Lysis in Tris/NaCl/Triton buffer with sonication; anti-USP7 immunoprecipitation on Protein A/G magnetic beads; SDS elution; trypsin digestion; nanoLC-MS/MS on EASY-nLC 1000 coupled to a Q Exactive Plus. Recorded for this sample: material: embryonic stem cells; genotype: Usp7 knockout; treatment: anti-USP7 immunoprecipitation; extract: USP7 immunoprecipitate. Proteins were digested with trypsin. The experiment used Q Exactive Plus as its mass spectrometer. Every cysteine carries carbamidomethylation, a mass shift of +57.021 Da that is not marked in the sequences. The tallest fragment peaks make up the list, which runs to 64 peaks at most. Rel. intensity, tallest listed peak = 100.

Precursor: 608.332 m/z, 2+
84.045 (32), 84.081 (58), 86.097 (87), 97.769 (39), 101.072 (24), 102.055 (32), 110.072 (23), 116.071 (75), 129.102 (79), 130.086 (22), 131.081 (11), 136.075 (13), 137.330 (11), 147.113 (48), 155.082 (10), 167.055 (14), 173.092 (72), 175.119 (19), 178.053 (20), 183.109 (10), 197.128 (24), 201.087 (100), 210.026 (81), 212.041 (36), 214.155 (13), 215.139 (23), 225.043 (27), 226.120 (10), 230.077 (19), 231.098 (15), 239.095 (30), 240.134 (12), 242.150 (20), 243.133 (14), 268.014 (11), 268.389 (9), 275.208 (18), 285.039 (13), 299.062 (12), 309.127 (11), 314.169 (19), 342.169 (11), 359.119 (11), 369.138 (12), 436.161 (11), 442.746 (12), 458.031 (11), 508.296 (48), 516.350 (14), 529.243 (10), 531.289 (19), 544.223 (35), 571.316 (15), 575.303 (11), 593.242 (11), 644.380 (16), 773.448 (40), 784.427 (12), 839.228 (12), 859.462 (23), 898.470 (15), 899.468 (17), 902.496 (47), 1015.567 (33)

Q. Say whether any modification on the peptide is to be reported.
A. None to report.

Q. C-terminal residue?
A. Residue: lysine (K).

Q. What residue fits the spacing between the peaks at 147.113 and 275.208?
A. Taking the difference yields 128.095, in agreement with lysine (K), residue mass 128.095.

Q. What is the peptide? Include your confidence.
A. AELEEQLQKK
Estimated confidence: 0.99
Close rivals: none close

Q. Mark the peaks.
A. 147.113 is y1 +K, 275.208 is y2 +K, 516.350 is y4 +LQ, 773.448 is y6 +EQ, 902.496 is y7 +E, 1015.567 is y8 +L, 508.296 is y8++, 201.087 is b2 +AE, 314.169 is b3 +L, 129.102 is y1-H2O, 130.086 is y1-NH3, 442.746 is y7-H2O++, 173.092 is a2, 84.045 is imm(E-H2O), 84.081 is imm(K-NH3), 86.097 is imm(L/I), 101.072 is imm(Q), 102.055 is imm(E)

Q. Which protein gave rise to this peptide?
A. Pericentrin (Pcnt, P48725), residues 746 to 755.